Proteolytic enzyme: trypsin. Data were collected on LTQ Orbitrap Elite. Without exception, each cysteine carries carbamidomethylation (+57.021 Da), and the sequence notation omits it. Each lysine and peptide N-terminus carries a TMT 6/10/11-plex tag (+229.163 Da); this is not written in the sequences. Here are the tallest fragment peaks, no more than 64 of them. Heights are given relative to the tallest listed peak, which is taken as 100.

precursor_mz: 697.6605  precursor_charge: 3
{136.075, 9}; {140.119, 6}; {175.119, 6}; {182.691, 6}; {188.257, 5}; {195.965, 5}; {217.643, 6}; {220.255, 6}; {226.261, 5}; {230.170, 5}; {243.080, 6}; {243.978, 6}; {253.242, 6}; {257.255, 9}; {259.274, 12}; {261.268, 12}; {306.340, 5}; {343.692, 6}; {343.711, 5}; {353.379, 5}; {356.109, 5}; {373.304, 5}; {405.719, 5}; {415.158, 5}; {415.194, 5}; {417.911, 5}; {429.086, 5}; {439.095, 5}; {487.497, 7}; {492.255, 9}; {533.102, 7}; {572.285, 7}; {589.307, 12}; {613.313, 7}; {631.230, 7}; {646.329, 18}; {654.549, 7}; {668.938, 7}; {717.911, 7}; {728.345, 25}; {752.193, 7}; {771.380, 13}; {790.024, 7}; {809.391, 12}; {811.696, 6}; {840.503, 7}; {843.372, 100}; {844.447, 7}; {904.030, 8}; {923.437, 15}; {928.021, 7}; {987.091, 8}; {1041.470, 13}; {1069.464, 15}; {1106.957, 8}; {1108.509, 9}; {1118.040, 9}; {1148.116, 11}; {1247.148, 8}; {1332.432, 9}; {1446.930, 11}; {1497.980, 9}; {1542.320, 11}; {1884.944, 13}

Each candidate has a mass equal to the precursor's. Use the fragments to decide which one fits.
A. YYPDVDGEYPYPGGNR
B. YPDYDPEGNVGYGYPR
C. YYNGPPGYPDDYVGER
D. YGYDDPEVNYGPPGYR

D fits best. Count of matched b and y ions: 2 for A, 2 for B, 1 for C and 10 for D.

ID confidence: 99%
Ions assigned: {"b5+": 843.372, "b4+": 728.345, "y6+": 646.329, "b7+": 1069.464, "y8+": 923.437, "a7+": 1041.470, "y5+": 589.307, "y7+": 809.391, "imm Y": 136.075, "y4+": 492.255, "b3+": 613.313, "y5-NH3+": 572.285, "y1+": 175.119, "int YGPP": 415.194, "whole tag": 230.170}